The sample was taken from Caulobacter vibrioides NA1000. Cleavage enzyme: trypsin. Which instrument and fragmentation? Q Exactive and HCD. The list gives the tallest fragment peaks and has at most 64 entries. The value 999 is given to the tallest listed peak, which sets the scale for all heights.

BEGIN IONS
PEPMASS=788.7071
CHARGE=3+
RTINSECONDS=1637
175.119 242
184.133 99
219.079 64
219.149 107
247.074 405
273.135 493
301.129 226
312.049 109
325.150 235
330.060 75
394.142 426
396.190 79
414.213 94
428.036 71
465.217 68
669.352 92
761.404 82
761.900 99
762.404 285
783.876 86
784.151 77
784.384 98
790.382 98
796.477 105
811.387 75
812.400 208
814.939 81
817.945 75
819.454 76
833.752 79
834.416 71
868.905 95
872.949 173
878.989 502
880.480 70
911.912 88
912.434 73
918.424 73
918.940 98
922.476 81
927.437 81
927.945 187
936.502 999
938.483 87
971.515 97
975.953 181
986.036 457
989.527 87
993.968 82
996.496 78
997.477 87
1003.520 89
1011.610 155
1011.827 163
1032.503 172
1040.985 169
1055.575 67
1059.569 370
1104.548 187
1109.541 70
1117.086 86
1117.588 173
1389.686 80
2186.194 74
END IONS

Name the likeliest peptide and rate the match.
NWLDVDTMADVDEVGHAHLAR - 0.99

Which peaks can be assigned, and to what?
175.119 (y1); 273.135 (a2); 301.129 (b2); 414.213 (b3); 811.387 (y15 2+); 868.905 (y16 2+); 971.515 (y9-H2O); 975.953 (y18 2+); 989.527 (y9); 1032.503 (y19 2+); 1104.548 (y10); 1389.686 (y13)

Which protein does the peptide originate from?
ATP phosphoribosyltransferase (hisG, B8H5P6), residues 109 to 129.

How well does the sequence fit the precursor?
The theoretical m/z is 788.7061, which gives an error of +1.3 ppm.